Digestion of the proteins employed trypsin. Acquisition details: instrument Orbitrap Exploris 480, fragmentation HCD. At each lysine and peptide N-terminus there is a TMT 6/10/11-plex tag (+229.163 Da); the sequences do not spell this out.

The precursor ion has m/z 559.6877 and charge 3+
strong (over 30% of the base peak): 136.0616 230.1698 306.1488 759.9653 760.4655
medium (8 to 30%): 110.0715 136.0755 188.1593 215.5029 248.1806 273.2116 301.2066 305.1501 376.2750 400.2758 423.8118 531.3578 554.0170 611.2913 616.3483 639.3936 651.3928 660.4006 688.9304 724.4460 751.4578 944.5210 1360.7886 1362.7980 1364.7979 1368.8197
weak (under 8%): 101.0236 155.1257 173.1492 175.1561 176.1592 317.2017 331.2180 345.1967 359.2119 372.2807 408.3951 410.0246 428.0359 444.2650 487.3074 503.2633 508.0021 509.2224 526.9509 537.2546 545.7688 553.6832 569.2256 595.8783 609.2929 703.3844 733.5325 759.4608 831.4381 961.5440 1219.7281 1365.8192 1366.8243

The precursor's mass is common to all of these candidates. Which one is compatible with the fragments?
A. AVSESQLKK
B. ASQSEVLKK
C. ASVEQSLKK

A, which is AVSESQLKK.

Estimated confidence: 0.99
Assigned peaks:
230.1698 → whole tag
273.2116 → a1
301.2066 → b1
372.2807 → a2
376.2750 → y1
400.2758 → b2
423.8118 → y3++
487.3074 → b3
531.3578 → y5++
553.6832 → prec-H2O+++
554.0170 → prec-NH3+++
595.8783 → y6++
616.3483 → b4
639.3936 → y7++
651.3928 → b8++
688.9304 → y8++
703.3844 → b5
733.5325 → y2
831.4381 → b6
944.5210 → b7